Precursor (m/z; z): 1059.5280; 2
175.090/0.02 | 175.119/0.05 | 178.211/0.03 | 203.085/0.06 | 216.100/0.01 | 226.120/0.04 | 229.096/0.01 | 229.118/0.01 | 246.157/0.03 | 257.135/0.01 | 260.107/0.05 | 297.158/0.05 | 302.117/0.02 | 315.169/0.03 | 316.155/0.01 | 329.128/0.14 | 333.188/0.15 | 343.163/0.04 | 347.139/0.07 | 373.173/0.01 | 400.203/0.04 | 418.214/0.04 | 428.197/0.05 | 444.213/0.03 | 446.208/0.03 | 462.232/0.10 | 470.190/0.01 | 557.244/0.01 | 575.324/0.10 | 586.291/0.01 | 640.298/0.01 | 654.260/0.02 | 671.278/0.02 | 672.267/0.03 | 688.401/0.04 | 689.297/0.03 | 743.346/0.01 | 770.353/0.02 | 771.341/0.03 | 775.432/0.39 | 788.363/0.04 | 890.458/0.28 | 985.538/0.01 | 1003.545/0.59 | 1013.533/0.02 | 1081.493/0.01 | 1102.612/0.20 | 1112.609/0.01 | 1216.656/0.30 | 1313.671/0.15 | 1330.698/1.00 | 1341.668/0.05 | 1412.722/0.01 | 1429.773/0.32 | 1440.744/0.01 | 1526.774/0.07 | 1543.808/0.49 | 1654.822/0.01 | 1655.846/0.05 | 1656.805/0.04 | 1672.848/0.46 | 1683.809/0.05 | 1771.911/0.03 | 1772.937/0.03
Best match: MAGSVENVNNVLDSLLESAR (prob. 0.99)
Modified residues: none | Calculated mass: 2117.0423 Da | Explained intensity: 89% | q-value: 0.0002 | Order not shown by the fragments: M1-A2
Assignments: y1+ (175.119) | y2+ (246.157) | y3+ (333.188) | y4+ (462.232) | y6+ (688.401) | y7+ (775.432) | y8+ (890.458) | y9+ (1003.545) | y10+ (1102.612) | y11+ (1216.656) | y12+ (1330.698) | y13+ (1429.773) | y14+ (1543.808) | y15+ (1672.848) | y16+ (1771.911) | b2+ (203.085) | b3+ (260.107) | b4+ (347.139) | b5+ (446.208) | b7+ (689.297) | b8+ (788.363) | y9-H2O+ (985.538) | y12-NH3+ (1313.671) | y14-NH3+ (1526.774) | b4-H2O+ (329.128) | b5-H2O+ (428.197) | b6-H2O+ (557.244) | b7-H2O+ (671.278) | b7-NH3+ (672.267) | b8-H2O+ (770.353) | b8-NH3+ (771.341) | a2+ (175.090) | a5+ (418.214) | int. AGS (216.100) | int. NN (229.096) | int. VE (229.118) | int. AGSV (315.169) | int. VEN (343.163) | int. GSVE (373.173)

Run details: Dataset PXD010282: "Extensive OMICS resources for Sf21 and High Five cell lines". Species listed for the study: Spodoptera frugiperda and Trichoplusia ni. Experimental condition: strain: High Five; material: cells; extract: tryptic peptides, high pH reversed-phase prefractionated; method: MaxQuant Andromeda peak list, HCD FTMS. Protease: trypsin. Where isotope peaks gave a fragment's charge, it was converted to its singly charged m/z.